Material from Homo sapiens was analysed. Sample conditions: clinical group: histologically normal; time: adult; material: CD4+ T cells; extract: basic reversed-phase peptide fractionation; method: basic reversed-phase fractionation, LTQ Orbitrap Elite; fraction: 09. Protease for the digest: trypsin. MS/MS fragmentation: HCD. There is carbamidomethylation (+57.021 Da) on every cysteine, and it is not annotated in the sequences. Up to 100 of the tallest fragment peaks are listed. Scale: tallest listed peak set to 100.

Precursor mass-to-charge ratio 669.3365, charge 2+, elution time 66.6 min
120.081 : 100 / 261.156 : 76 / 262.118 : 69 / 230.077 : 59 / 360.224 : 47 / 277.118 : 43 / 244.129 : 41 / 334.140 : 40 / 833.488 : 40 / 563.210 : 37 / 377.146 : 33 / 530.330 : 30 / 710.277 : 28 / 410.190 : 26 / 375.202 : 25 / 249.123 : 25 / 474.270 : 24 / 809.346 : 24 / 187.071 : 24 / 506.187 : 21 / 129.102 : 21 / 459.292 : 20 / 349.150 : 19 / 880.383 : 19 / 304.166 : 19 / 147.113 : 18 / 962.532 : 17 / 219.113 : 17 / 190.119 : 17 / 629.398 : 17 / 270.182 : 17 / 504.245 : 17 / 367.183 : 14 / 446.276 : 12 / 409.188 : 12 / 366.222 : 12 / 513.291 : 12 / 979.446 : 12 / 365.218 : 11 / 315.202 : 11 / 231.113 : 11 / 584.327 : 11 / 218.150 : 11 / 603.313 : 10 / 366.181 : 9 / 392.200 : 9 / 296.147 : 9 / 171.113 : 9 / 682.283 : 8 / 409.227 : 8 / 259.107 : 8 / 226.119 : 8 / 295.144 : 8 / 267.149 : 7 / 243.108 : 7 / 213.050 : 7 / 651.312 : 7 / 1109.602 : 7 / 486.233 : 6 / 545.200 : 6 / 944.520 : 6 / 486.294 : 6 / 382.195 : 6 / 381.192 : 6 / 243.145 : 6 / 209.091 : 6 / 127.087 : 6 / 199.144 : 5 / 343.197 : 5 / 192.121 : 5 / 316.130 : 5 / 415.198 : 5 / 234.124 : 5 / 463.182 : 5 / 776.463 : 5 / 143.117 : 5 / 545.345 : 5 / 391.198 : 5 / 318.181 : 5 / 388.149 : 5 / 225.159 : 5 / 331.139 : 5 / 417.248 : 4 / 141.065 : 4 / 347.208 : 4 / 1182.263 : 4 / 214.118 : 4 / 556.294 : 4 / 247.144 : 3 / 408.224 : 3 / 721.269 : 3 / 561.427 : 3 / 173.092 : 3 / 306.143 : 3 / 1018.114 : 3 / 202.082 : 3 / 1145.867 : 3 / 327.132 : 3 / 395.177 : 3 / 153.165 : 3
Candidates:
1. [+42.0106]-GEFEGFVAVVNK (90%)
Modified residues: acetylation on the N-terminus
Molecular formula: C62H92N14O19
Calculated mass: 1336.6663 Da
Mass error: -5.9 ppm
Share of listed intensity explained: 40%
Source protein: Dipeptidyl peptidase 3 (DPP3, Q9NY33)
Residues: 326-337
Precursor neutral mass: 1336.658 Da
Residues the ladder does not order: G1-E2
Fragment assignments: {"120.081": "imm F", "129.102": "y1-H2O+", "147.113": "y1+", "243.145": "y2-H2O+", "244.129": "y2-NH3+", "261.156": "y2+", "270.182": "int. VAV", "304.166": "int. GFV", "315.202": "y6++", "316.130": "int. FEG-H2O", "318.181": "int. FVA", "334.140": "int. FEG", "343.197": "y3-NH3+", "360.224": "y3+", "375.202": "int. GFVA", "417.248": "y8++", "459.292": "y4+", "463.182": "int. EFEG", "530.330": "y5+", "629.398": "y6+", "776.463": "y7+", "833.488": "y8+", "944.520": "y9-H2O+", "962.532": "y9+", "1109.602": "y10+"}